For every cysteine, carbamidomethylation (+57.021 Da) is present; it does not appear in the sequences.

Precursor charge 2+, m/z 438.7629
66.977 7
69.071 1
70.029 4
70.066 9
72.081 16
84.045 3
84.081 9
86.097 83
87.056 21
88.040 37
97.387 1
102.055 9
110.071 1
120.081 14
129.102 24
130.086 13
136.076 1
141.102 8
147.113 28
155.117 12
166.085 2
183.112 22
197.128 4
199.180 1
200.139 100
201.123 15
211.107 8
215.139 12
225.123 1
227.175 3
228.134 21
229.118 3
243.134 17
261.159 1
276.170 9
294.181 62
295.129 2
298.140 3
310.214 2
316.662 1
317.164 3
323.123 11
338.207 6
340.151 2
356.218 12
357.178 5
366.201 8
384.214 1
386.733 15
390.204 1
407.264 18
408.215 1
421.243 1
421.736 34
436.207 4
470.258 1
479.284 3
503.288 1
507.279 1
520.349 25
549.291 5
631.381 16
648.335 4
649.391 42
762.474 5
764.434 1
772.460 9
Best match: NLELIFK
Match confidence: 0.99
Mods: none; Elemental formula: C42H69N9O11; Calculated monoisotopic mass: 875.5117 Da; Precursor mass error: -0.5 ppm; Share of listed intensity explained: 69%; Bonds covered: 6 of 6; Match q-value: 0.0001; Source protein: Arf-GAP domain-containing protein (NEZAVI_LOCUS3678, A0A9P0H2N0); Species: Nezara viridula
Assigned peaks: imm E-H2O = 84.045; imm K-NH3 = 84.081; imm L/I = 86.097; a1 = 87.056; imm E = 102.055; imm F = 120.081; y1-H2O = 129.102; y1-NH3 = 130.086; y1 = 147.113; internal LI-CO = 199.180; a2 = 200.139; b2-NH3 = 211.107; internal LE-CO = 215.139; internal LE-H2O = 225.123; internal LI = 227.175; b2 = 228.134; internal LE = 243.134; internal IF = 261.159; y2-H2O = 276.170; y2 = 294.181; internal LEL-H2O = 338.207; b3-NH3 = 340.151; internal LEL = 356.218; b3 = 357.178; y3 = 407.264; b4 = 470.258; internal ELIF = 503.288; y4 = 520.349; y5-H2O = 631.381; y5 = 649.391; y6 = 762.474

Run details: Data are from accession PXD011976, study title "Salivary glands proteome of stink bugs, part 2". Sample from Nezara viridula. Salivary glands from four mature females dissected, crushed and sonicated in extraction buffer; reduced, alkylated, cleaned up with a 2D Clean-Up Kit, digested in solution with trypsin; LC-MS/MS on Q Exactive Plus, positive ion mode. Experimental condition: material: salivary glands; sex and stage: mature female; extract: soluble protein extract, trypsin digest. The proteins had been digested by trypsin. Spectra from Q Exactive Plus.